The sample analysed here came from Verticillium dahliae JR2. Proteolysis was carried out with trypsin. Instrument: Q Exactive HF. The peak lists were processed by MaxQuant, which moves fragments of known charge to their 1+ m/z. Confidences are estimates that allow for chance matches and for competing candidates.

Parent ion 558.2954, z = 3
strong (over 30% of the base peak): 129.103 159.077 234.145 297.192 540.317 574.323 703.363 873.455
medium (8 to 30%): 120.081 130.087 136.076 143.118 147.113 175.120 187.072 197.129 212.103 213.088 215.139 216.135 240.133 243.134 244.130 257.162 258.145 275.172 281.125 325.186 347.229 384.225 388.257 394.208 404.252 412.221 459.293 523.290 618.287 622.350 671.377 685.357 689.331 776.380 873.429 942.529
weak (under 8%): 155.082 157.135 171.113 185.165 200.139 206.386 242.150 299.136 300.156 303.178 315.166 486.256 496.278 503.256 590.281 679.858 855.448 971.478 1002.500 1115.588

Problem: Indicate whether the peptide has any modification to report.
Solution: Yes. Modification(s): deamidation on N4.

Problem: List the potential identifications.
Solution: DAKN[Deamidated]KLEGLEDALQK - 98%

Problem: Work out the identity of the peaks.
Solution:
mz,ion
129.103,y1-H2O
873.455,y8
574.323,y5
703.363,y6
159.077,a2
147.113,y1
459.293,y4
258.145,y2-NH3
187.072,b2
130.087,y1-NH3
685.357,y6-H2O
257.162,y2-H2O
388.257,y3
275.172,y2
671.377,b6
622.350,y11++
855.448,y8-H2O
1115.588,y10
300.156,int LEG
1002.500,y9
679.858,y12++
496.278,y13+++
486.256,int N[Deamidated]KLE
315.166,b3